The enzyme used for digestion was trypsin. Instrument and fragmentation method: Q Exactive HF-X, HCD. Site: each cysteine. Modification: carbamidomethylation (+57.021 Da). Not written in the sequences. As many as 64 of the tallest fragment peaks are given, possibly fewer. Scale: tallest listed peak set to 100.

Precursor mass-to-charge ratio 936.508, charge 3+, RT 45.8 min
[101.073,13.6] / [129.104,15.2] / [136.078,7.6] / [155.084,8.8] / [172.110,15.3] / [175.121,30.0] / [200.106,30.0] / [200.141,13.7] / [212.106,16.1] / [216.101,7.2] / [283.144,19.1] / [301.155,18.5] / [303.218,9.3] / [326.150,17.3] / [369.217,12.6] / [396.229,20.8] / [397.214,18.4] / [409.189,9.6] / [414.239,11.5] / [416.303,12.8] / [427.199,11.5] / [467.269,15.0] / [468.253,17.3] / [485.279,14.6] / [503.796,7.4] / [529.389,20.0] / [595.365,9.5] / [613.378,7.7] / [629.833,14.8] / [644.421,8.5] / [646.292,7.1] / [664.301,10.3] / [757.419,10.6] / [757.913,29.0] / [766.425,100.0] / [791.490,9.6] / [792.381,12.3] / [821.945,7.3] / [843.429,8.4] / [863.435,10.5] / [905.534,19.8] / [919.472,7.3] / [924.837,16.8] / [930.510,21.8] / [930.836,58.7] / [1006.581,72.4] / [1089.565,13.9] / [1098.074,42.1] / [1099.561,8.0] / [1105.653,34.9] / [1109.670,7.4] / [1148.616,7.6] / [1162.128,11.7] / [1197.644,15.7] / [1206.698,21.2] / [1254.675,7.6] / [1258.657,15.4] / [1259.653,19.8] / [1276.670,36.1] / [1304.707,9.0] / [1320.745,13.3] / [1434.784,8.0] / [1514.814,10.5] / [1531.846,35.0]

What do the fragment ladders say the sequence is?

Since the precursor at m/z 936.508 has charge 3+, its neutral mass is 2806.502 Da.

y series read C-terminus first; origin at water plus a proton (19.018):
y1 175.121: +156.103 = R
y2 303.218: +128.097 = K
y3 416.303: +113.085 = L/I
y4 529.389: +113.086 = L/I
y5 644.421: +115.032 = D
y6 791.490: +147.069 = F
y7 905.534: +114.044 = N
y8 1006.581: +101.047 = T
y9 1105.653: +99.072 = V
y10 1206.698: +101.045 = T
y11 1320.745: +114.047 = N
y12 1434.784: +114.039 = N
y13 1531.846: +97.062 = P
Beyond the last y ion, up to the whole peptide (MH+): 1275.66 = a gap of unknown composition

b ladder (N-terminus first), start = proton (1.007):
b2 200.106: +199.099 = possibly A + Q (order not shown)
b3 301.155: +101.049 = T
b4 414.239: +113.084 = L/I
b5 485.279: +71.040 = A
b6 613.378: +128.099 = K
b ion 1148.616: +535.238 = a gap of unknown composition
b ion 1276.670: +128.054 = Q

That gives [199.099 Da]TLAK[535.238 Da]QPNNTVTNFDLLKR; these steps do not settle the rest. Any L could be I.

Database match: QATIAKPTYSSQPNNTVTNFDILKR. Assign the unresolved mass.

QA weighs 199.096, for the gap of 199.099.
PTYSS weighs 535.228, for the gap of 535.238.
Peptide mass: 2806.461 Da (calculated).

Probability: 99%
Marked peaks: y13(2+) (766.43) | y8 (1006.58) | precursor-NH3(3+) (930.84) | y19(2+) (1098.07) | b12 (1276.67) | y13 (1531.85) | y9 (1105.65) | y1 (175.12) | b2 (200.11) | y13-NH3(2+) (757.91) | precursor-H2O(3+) (930.51) | y10 (1206.70) | b4-H2O (396.23) | y4 (529.39) | y7 (905.53) | b12-NH3 (1259.65) | b3-H2O (283.14) | b3 (301.16) | b4-NH3 (397.21) | internal PNN (326.15) | b5-NH3 (468.25) | internal PN (212.11) | y21(2+) (1197.64) | b12-H2O (1258.66) | a2 (172.11) | b5-H2O (467.27) | b12-H2O(2+) (629.83) | b5 (485.28) | y19-NH3(2+) (1089.57) | y3-NH3(2+) (200.14) | a1 (101.07) | y11 (1320.75) | y3 (416.30) | y20(2+) (1162.13) | b4 (414.24) | internal SQPN (427.20) | y13-H2O(2+) (757.42) | y13-NH3 (1514.81) | internal PTYSSQ (664.30) | y6 (791.49) | b6-H2O (595.37) | y2 (303.22) | y23(2+) (1304.71) | y5 (644.42) | b16-NH3(2+) (843.43) | y12 (1434.78) | b6 (613.38) | b11 (1148.62) | immonium Y (136.08) | y8(2+) (503.80) | y14-NH3(2+) (821.95) | internal SQ (216.10)